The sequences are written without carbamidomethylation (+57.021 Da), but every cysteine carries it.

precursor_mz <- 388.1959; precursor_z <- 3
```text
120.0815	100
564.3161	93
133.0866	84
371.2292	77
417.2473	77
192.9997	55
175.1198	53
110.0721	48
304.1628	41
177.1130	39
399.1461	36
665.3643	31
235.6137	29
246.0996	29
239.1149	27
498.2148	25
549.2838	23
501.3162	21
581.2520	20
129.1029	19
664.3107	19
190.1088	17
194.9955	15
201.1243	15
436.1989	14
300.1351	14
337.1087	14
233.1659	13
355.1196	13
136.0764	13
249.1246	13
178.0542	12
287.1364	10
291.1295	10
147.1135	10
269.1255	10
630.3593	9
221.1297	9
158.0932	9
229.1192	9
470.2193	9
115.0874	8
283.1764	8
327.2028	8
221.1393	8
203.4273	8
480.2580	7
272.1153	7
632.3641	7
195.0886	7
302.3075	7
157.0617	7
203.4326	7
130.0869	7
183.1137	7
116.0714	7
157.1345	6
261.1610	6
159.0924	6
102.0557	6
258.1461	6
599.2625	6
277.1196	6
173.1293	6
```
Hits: {"HTCVTFIER": "moderate", "HTCVTFLER": "very weak"}
Mass alone cannot separate the I and L versions.
Neutral mass: 1161.566 Da
Matched peaks, taking the likeliest candidate: 175.1198 -> y1+, 304.1628 -> y2+, 417.2473 -> y3+, 564.3161 -> y4+, 665.3643 -> y5+, 239.1149 -> b2+, 399.1461 -> b3+, 498.2148 -> b4+, 599.2625 -> b5+, 300.1351 -> b5++, 158.0932 -> y1-NH3+, 287.1364 -> y2-NH3+, 581.2520 -> b5-H2O+, 291.1295 -> b5-H2O++, 470.2193 -> a4+, 173.1293 -> int(VT-CO), 183.1137 -> int(VT-H2O), 201.1243 -> int(VT), 221.1297 -> int(TF-CO), 233.1659 -> int(FI-CO), 249.1246 -> int(TF), 261.1610 -> int(FI), 102.0557 -> imm(E), 110.0721 -> imm(H), 120.0815 -> imm(F)

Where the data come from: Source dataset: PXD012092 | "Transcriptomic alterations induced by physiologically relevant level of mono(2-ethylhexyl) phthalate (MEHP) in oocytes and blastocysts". Species of origin: Bos taurus. The sample: material: in vitro matured oocytes (pool of 200). Protease used: trypsin. The spectra were recorded on Q Exactive.